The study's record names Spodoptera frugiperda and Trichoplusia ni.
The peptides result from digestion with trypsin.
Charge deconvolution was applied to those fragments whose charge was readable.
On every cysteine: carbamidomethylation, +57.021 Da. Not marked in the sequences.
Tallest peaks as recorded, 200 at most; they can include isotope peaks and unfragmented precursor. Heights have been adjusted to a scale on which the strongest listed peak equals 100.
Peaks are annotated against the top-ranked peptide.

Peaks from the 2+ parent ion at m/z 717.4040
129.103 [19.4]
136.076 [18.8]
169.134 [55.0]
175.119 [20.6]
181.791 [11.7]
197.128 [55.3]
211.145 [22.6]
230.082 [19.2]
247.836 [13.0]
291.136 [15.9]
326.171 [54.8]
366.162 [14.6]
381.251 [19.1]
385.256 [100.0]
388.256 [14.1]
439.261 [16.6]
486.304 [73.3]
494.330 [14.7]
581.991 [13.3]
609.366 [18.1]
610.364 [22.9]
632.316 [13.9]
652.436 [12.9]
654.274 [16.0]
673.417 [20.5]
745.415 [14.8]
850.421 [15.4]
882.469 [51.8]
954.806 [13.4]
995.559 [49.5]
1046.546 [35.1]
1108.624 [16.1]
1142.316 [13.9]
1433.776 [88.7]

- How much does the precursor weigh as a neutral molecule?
  That works out to 1432.793 Da: (m/z − 1.00728) × 2.

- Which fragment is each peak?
  129.103 is y1-H2O | 169.134 is a2 | 197.128 is b2 | 326.171 is b3 | 388.256 is y3 | 439.261 is b4 | 632.316 is y5 | 745.415 is y6 | 882.469 is y7 | 995.559 is y8 | 1046.546 is b9 | 1108.624 is y9

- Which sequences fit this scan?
    PVEILHLEDIQK	very strong

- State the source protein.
  ATP-dependent RNA helicase DHX30-like (LOC113499703, A0A7E5W767, Trichoplusia ni), residues 494 to 505.

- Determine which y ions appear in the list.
  y3, y5, y6, y7, y8 and y9.

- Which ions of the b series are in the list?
  b2, b3, b4 and b9.

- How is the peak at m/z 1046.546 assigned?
  What appears at m/z 1046.546 is b9, namely the first 9 residues (PVEILHLED), charge 1+.